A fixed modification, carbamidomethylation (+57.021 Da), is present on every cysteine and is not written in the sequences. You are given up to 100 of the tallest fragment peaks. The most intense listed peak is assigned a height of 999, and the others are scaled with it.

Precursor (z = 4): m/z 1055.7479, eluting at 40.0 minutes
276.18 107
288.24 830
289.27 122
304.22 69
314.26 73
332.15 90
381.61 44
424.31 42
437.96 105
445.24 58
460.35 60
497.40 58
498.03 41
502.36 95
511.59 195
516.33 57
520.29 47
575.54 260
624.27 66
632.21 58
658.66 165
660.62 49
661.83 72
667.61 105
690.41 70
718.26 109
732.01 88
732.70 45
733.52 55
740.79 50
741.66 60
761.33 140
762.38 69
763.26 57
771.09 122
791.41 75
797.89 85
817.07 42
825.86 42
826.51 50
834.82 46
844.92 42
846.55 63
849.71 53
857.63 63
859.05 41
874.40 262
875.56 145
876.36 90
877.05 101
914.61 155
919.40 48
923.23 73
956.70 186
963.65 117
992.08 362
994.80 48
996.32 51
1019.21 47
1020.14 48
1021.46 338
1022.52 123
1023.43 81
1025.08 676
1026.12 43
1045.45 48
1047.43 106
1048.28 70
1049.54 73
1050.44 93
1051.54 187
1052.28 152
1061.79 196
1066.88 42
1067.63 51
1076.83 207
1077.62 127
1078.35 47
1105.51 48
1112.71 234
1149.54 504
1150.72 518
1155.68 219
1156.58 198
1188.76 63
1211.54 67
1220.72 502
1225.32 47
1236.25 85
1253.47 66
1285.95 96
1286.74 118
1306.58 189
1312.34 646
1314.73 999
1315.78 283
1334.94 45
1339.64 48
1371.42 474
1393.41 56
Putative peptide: FRCPEALFQPSFLGMESAGIHETSYNSIMKCDIDIR
Chance of being right: 0.99
Precursor mass error: -0.2 ppm | Share of listed intensity explained: 33% | Cleavages seen: 16 of 35 | Measured neutral mass: 4218.962 Da | Order taken from the database: F1-R2, C3-E5, P10-S11, F12-G14, M15-E16, S17-A18, G19-H21, E22-I28, C31-D32, I33-D34, I35-R36
Assigned peaks: 276.18 = a(2), 288.24 = y(2), 304.22 = b(2), 437.96 = b(7)++, 511.59 = b(8)++, 516.33 = y(4), 575.54 = b(9)++, 667.61 = b(11)++, 690.41 = b(5), 718.26 = y(18)+++, 761.33 = b(6), 762.38 = b(6) isotope, 791.41 = y(6), 874.40 = b(7), 875.56 = b(7) isotope, 919.40 = y(7), 1021.46 = b(8), 1022.52 = b(8) isotope, 1050.44 = y(8), 1051.54 = parent-H2O++++, 1076.83 = y(18)++, 1149.54 = b(9), 1155.68 = y(20)++, 1188.76 = b(21)++, 1285.95 = y(22)++, 1306.58 = y(34)+++

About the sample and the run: Derived from Caenorhabditis elegans. Sample conditions: strain: N2; genotype: wild type; material: whole worms; time: young adult; extract: amyloid enrichment (water-recovered, NaCl-precipitated insoluble fraction). Digested with trypsin. Mass spectrometer: Orbitrap Fusion Lumos. Fragmentation method: HCD. Expect fragment mass errors of up to 0.5 m/z.